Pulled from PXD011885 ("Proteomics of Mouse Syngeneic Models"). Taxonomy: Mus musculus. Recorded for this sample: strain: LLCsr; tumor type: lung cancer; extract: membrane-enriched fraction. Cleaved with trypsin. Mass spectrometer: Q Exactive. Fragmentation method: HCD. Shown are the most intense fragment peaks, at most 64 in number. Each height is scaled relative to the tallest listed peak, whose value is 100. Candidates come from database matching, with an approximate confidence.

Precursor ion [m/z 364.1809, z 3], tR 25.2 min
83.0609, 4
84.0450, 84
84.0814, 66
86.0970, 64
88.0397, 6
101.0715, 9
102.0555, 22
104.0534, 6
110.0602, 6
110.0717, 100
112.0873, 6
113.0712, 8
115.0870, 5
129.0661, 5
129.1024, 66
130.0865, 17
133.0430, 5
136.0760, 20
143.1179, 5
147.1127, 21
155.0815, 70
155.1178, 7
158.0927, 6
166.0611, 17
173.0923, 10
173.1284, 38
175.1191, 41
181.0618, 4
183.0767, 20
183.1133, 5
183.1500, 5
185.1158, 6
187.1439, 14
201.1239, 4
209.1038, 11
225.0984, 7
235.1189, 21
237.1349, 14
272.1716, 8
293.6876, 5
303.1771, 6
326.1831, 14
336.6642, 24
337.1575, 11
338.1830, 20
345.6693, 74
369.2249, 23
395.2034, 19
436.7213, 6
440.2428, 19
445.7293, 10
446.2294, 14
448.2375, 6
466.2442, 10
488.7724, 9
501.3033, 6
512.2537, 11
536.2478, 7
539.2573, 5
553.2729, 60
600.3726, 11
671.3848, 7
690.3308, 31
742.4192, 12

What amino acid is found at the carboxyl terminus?
R (arginine).

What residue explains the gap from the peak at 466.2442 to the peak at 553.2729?
The step is 87.0287; serine (S) has residue mass 87.0320 and matches it.

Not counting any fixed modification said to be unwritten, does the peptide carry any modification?
Negative.

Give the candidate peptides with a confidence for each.
#1 EATVHSQYR | 99%

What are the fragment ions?
E-H2O immonium (84.0450), Q immonium (101.0715), a1 (102.0555), H immonium (110.0717), R-NH3 immonium (112.0873), Y immonium (136.0760), y1-NH3 (158.0927), a2 (173.0923), y1 (175.1191), b2-H2O (183.0767), y5-H2O^2 (336.6642), y5-NH3^2 (337.1575), y2 (338.1830), y5^2 (345.6693), y6^2 (395.2034), y7-H2O^2 (436.7213), y7^2 (445.7293), y3 (466.2442), y4-NH3 (536.2478), y4 (553.2729), y5 (690.3308)

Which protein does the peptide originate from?
Processing of 1, ribonuclease P/MRP family, (S. cerevisiae) (Pop1, Q8K205), residues 676 to 684.

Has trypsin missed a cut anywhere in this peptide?
No missed sites.

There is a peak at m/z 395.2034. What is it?
m/z 395.2034 is identified as y6^2, representing the last 6 residues (VHSQYR), charge 2+.